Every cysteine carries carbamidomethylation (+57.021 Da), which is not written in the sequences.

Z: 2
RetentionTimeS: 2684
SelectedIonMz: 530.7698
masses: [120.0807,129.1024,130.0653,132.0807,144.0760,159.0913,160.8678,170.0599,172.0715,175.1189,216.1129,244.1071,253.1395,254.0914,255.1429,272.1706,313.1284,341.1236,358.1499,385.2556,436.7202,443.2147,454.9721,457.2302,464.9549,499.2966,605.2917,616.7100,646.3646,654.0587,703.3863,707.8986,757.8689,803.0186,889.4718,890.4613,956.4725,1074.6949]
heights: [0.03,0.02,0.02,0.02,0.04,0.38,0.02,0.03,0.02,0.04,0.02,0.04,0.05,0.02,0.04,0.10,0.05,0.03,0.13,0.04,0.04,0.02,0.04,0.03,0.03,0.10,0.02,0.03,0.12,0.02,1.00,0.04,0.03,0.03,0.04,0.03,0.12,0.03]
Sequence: NGWGFNLPR
Reliability: 99%
Modifications: none
Chemical formula: C49H69N15O12
Mass error: +0.0 ppm
Share of listed intensity explained: 76%
Bond coverage: 7 of 8
Protein match: Metallophosphoesterase MPPED2 (MPPED2, Q15777)
Protein positions: 184-192
Order taken from the database: N1-G2
Ion assignments: 120.0807 (Imm-F), 144.0760 (a2), 159.0913 (Imm-W), 172.0715 (b2), 175.1189 (y1), 216.1129 (GW-28 internal), 244.1071 (GW internal), 255.1429 (y2-17), 272.1706 (y2), 341.1236 (b3-17), 358.1499 (b3), 385.2556 (y3), 436.7202 (y7-17^2), 499.2966 (y4), 646.3646 (y5), 703.3863 (y6), 889.4718 (y7)

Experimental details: The sample derives from Homo sapiens. MS2 fragmentation method: HCD.